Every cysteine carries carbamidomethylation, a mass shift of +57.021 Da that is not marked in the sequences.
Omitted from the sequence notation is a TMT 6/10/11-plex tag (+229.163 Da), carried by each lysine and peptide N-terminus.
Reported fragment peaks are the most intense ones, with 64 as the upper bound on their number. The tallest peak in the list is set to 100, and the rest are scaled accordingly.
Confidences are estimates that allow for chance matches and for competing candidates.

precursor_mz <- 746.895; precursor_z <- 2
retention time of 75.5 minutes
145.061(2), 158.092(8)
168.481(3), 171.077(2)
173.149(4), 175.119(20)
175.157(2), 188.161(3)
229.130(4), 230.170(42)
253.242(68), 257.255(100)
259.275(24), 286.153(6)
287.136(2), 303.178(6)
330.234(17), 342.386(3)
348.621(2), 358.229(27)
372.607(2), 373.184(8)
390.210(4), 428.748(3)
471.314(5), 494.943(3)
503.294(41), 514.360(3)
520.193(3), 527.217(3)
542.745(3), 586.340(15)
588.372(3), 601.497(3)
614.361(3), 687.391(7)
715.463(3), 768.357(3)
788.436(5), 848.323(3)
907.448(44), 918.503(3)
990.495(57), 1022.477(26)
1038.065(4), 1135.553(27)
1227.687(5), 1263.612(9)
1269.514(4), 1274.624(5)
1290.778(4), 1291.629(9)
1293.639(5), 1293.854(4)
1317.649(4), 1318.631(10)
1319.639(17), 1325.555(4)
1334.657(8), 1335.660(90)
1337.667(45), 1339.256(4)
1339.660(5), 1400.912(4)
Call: QIDTTSDISGAR - confident
Modified residues: only the fixed ones
Intensity explained: 42%
Backbone bonds with an ion: 9 of 11
Protein: Uncharacterized protein (MGAL_10B089317, A0A8B6GUJ5)
Taxon: Mytilus galloprovincialis
Observed mass: 1491.775 Da
Assignments: 990.495: b7, 907.448: y9, 230.170: intact tag, 503.294: y5, 358.229: b1, 1135.553: y11, 1022.477: y10, 175.119: y1, 330.234: a1, 586.340: b3, 158.092: y1-NH3, 373.184: y4-NH3, 687.391: b4, 303.178: y3, 286.153: y3-NH3, 471.314: b2, 788.436: b5, 229.130: y2-NH3, 390.210: y4

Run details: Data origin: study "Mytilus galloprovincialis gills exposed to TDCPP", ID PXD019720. Sampled organism(s): Mytilus galloprovincialis. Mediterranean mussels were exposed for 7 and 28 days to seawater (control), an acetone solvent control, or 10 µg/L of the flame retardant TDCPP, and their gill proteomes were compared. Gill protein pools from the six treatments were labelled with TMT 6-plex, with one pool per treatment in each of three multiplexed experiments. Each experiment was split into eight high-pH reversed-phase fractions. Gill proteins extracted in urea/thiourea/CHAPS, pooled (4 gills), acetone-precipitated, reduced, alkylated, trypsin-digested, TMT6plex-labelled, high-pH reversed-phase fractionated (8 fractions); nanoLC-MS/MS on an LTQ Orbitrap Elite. Conditions of this sample: run type: fraction series; material: gills; mixed conditions: control, solvent control (acetone) and TDCPP 10 µg/L at 7 and 28 days; extract: high pH reversed-phase peptide fraction; fraction: fraction 2. The protein sample was treated with trypsin for digestion. Data acquired on LTQ Orbitrap Elite.